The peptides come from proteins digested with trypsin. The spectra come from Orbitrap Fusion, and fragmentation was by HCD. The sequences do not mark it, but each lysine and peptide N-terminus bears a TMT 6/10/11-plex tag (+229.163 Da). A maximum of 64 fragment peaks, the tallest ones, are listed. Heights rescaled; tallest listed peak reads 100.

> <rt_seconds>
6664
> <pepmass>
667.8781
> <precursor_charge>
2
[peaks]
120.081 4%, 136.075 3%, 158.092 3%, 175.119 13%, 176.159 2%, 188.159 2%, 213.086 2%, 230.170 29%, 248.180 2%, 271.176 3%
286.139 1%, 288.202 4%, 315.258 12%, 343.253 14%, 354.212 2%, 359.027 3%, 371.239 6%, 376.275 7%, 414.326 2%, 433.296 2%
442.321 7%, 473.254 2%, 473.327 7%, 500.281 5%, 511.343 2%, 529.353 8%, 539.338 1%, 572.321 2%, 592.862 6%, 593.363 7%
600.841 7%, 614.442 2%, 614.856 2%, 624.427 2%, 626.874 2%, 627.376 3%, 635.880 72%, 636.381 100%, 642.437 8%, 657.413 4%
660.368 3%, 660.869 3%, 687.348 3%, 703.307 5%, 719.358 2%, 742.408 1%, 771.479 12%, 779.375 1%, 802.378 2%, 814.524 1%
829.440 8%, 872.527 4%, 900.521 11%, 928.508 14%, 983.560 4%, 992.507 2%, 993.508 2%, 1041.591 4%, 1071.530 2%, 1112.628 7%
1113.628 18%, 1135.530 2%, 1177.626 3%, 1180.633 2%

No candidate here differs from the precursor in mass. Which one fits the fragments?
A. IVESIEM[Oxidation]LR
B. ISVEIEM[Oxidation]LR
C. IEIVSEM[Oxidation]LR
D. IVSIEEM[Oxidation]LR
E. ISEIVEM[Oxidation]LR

Option D: IVSIEEM[Oxidation]LR. Matching b and y ions: 7 for A, 7 for B, 6 for C, 9 for D and 6 for E.

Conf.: 99%
Peak labels: 158.092 y1-NH3+, 175.119 y1+, 230.170 whole tag, 271.176 y2-NH3+, 288.202 y2+, 315.258 a1+, 343.253 b1+, 371.239 y3-CH4SO+, 414.326 a2+, 442.321 b2+, 500.281 y4-CH4SO+, 511.343 b3-H2O+, 529.353 b3+, 614.442 a4+, 624.427 b4-H2O+, 635.880 p-CH4SO++, 636.381 p-CH4SO++ isotope, 642.437 b4+, 742.408 y6-CH4SO+, 771.479 b5+, 829.440 y7-CH4SO+, 872.527 a6+, 900.521 b6+, 928.508 y8-CH4SO+, 983.560 b7-CH4SO+, 992.507 y8+, 993.508 y8+ isotope